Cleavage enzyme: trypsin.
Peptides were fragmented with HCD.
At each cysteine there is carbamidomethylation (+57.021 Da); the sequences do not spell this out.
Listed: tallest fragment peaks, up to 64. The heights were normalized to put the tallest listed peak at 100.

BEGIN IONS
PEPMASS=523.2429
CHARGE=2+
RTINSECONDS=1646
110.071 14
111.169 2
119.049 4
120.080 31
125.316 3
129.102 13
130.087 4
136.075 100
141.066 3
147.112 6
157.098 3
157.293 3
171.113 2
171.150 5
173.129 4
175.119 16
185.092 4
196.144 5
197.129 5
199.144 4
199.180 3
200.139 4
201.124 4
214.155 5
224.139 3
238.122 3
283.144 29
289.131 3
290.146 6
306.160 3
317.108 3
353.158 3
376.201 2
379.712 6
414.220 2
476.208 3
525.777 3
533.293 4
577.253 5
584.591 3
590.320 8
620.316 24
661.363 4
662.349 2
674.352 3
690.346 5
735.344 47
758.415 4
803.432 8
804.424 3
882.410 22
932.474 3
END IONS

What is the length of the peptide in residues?
It contains 8 residues.

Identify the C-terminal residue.
Arginine [R].

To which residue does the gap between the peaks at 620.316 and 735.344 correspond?
Measured gap 115.028 versus residue mass 115.027: a match to aspartate (D).

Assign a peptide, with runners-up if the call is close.
YFDSNIMR
Confidence: firm, 99%

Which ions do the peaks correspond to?
175.12,y1
306.16,y2
533.29,y4
620.32,y5
735.34,y6
882.41,y7
289.13,y2-17
283.14,a2
317.11,internal-DSN
120.08,imm. F
136.08,imm. Y

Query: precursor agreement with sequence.
Computed m/z 523.2422, giving +1.3 ppm error.

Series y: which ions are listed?
y1, y2, y4, y5, y6 and y7.

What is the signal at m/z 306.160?
At m/z 306.160 the ion is y2, which denotes the last 2 residues (MR), charge 1+.